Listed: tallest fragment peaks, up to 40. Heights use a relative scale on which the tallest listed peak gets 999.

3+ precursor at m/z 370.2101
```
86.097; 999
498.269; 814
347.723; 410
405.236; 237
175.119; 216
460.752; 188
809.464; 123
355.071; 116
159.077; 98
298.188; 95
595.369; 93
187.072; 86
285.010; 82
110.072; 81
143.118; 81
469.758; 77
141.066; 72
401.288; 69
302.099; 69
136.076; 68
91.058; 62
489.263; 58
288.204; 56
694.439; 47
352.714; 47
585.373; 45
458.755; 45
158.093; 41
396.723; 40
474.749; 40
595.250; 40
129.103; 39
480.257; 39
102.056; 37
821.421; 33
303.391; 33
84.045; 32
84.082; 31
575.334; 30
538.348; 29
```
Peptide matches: {"LGEDVH[Carbamidomethyl]LLR": "high"}
PTMs: carbamidomethylation on H6 | Chemical formula: C48H81N15O15 | Calculated monoisotopic mass: 1107.6037 Da | Precursor error: +4.3 ppm | Share of listed intensity explained: 83% | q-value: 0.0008 | Measured neutral mass: 1107.608 Da
Ion assignments:
```
86.097; 999 immonium L/I
498.269; 814 y8^2
347.723; 410 y5^2
405.236; 237 y6^2
175.119; 216 y1
460.752; 188 y7-H2O^2
809.464; 123 y6
355.071; 116 ?
159.077; 98 internal GE-CO
298.188; 95 y4^2
595.369; 93 y4
187.072; 86 internal GE
285.010; 82 ?
110.072; 81 immonium H
143.118; 81 a2
469.758; 77 y7^2
141.066; 72 ?
401.288; 69 y3
302.099; 69 internal GED
136.076; 68 ?
91.058; 62 ?
489.263; 58 y8-H2O^2
288.204; 56 y2
694.439; 47 y5
352.714; 47 ?
585.373; 45 ?
458.755; 45 ?
158.093; 41 y1-NH3
396.723; 40 y6-NH3^2
474.749; 40 ?
595.250; 40 ?
129.103; 39 ?
480.257; 39 ?
102.056; 37 immonium E
821.421; 33 b7
303.391; 33 ?
84.045; 32 immonium E-H2O
84.082; 31 ?
575.334; 30 ?
538.348; 29 ?
```

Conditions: The sample is from Methanococcus maripaludis. Experimental condition: strain: JJ (DSM 2067); genome: CP026606; material: cells; medium: McSe medium. Protease: trypsin. The mass spectrometer used was Q Exactive, with HCD as the fragmentation method.